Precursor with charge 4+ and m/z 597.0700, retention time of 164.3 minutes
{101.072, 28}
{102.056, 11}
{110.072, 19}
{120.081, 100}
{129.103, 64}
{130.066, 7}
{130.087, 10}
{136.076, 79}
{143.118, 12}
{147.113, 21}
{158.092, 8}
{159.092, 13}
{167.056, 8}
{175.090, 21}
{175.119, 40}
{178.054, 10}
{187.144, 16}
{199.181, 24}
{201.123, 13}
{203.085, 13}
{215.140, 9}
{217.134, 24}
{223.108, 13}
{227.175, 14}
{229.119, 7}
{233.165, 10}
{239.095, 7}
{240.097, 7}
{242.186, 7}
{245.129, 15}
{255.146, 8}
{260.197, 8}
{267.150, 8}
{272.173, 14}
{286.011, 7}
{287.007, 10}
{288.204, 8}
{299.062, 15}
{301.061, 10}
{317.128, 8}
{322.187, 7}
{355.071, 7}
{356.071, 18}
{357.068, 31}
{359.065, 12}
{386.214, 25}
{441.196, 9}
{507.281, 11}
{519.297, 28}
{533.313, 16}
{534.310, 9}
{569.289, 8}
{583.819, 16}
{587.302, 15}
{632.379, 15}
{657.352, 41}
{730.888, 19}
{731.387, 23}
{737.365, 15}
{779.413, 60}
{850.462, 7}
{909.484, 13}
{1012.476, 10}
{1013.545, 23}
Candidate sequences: {"LKDETLQPFFEGLLPRDNPR": "99%"}
PTMs: none
Precursor error: +0.9 ppm
Bond coverage: 10 of 19
From protein: Pre-mRNA-splicing factor CWC22 homolog (CWC22, Q9HCG8)
Residues: 603-622
Organism: Homo sapiens
Neutral mass: 2384.251 Da
Peak labels: 101.072 immonium Q | 102.056 immonium E | 120.081 immonium F | 158.092 y1-NH3 | 175.119 y1 | 242.186 b2 | 255.146 y2-NH3 | 272.173 y2 | 386.214 y3 | 519.297 y9 2+ | 569.289 b5-H2O | 583.819 y10 2+ | 587.302 b5 | 657.352 y5 | 730.888 y12 2+ | 731.387 y12 2+ isotope | 737.365 y6-NH3 | 779.413 y13 2+ | 850.462 y7-NH3

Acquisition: Sample source (organism): Homo sapiens. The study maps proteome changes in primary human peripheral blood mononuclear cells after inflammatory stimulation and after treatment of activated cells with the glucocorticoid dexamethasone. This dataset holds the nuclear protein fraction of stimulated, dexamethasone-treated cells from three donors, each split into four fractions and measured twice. Recorded for this sample: material: peripheral blood mononuclear cells; treatment: inflammatory stimulation plus dexamethasone; extract: nuclear proteins; method: Q Exactive LC-MS/MS. The digest was prepared with trypsin. Tandem mass spectra were obtained by HCD.